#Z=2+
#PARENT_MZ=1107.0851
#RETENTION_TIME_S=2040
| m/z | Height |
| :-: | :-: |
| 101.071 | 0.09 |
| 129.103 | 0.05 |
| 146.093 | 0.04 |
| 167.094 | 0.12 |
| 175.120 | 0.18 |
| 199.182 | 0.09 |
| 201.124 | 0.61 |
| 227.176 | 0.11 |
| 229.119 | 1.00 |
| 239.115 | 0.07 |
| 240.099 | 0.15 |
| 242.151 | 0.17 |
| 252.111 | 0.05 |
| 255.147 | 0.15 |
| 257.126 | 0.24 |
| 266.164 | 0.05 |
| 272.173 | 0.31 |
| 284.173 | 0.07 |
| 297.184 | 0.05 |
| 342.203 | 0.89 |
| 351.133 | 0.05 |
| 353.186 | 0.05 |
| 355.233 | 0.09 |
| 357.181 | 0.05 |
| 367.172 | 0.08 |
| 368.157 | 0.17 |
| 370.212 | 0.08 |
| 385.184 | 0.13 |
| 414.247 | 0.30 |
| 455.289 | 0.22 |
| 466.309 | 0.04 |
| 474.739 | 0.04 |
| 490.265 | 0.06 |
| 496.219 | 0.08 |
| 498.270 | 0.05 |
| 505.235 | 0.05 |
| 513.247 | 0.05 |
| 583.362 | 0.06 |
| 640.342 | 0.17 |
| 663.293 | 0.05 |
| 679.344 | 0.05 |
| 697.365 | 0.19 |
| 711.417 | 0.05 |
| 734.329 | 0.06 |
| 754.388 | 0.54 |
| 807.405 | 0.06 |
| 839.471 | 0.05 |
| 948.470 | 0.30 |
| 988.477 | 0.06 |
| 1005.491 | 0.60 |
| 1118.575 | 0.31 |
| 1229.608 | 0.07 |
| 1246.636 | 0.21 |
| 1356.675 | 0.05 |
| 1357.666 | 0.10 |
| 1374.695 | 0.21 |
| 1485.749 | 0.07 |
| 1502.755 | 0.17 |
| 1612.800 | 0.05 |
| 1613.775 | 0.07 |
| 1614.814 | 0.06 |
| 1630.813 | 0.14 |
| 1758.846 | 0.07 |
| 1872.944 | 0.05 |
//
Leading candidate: DILLQQQQQLGH(+57.02)GGPEAAPR, probability 75%
Measured neutral mass: 2212.156 Da
Identified fragments: 175.120 y(1), 272.173 y(2), 414.247 y(4), 640.342 y(6), 697.365 y(7), 754.388 y(8), 948.470 y(9), 1005.491 y(10), 1118.575 y(11), 1246.636 y(12), 1374.695 y(13), 1502.755 y(14), 1630.813 y(15), 229.119 b(2), 342.203 b(3), 455.289 b(4), 839.471 b(7), 255.147 y(2)-NH3, 1229.608 y(12)-NH3, 1356.675 y(13)-H2O, 1357.666 y(13)-NH3, 1612.800 y(15)-H2O, 1613.775 y(15)-NH3, 201.124 a(2), 199.182 int(IL-CO), 227.176 int(IL), 242.151 int(LQ), 252.111 int(GH(+57.02)), 257.126 int(QQ), 355.233 int(LLQ), 370.212 int(LQQ), 385.184 int(QQQ), 498.270 int(LQQQ), 513.247 int(QQQQ), 101.071 imm. Q

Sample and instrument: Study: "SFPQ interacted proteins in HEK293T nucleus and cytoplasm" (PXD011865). Sample origin: Homo sapiens. Nuclear and cytoplasmic fractionation of HEK293T cells with a commercial kit; anti-SFPQ immunoprecipitation with protein G magnetic beads, elution by boiling in SDS buffer; LC-MS/MS on LTQ Orbitrap Elite. The sample: strain: HEK293T; material: cytoplasmic fraction; extract: anti-SFPQ immunoprecipitation. The digest was prepared with trypsin. Instrument = LTQ Orbitrap Elite; fragmentation = HCD.